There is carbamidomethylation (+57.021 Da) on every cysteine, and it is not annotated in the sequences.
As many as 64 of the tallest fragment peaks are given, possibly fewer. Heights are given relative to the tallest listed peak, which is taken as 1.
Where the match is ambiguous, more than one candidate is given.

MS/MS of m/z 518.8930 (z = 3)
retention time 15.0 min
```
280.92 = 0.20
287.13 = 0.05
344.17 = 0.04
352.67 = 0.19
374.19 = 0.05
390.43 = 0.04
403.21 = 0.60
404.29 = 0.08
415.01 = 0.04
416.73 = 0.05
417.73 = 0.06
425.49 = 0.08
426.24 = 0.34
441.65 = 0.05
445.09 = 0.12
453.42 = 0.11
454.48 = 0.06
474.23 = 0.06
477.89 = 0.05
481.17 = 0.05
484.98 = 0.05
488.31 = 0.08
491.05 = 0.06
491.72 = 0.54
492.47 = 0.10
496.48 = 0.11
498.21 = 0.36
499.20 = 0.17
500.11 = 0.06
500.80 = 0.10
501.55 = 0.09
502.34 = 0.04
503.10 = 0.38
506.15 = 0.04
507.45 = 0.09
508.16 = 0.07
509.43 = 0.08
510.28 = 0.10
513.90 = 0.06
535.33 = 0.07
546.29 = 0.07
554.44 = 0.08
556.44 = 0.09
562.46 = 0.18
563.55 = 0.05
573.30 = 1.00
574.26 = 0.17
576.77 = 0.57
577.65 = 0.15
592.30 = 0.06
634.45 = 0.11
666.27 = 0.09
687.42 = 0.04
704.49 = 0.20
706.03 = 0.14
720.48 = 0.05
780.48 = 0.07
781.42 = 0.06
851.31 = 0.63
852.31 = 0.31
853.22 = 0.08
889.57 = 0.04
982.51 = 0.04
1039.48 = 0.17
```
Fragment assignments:
m/z 287.13: y5++
m/z 352.67: y6++
m/z 403.21: y3
m/z 404.29: y3 isotope
m/z 416.73: y8++
m/z 426.24: b9++
m/z 445.09: y9++
m/z 491.72: b10++
m/z 498.21: y4-H2O
m/z 535.33: b5
m/z 546.29: y11++
m/z 573.30: y5
m/z 574.26: y5 isotope
m/z 576.77: b12++
m/z 666.27: b6
m/z 687.42: y6-NH3
m/z 704.49: y6
m/z 851.31: b9
m/z 852.31: b9 isotope
m/z 889.57: y9
m/z 982.51: b10
m/z 1039.48: b11
Hits:
1. MGQM[Oxidation]AMGGAMGINNR | 0.45
2. M[Oxidation]GQMAMGGAMGINNR | 0.35
3. MGQMAM[Oxidation]GGAMGINNR | 0.15
Neutral mass: 1553.657 Da

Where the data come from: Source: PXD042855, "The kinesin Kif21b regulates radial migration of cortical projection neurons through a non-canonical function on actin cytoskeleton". The origin of the sample is Mus musculus. Sample conditions: material: brain cortex; time: embryonic day 18. Digestion enzyme: trypsin. MS/MS on Orbitrap Exploris 480, fragmentation by CID. Expect fragment mass errors of up to 0.5 m/z.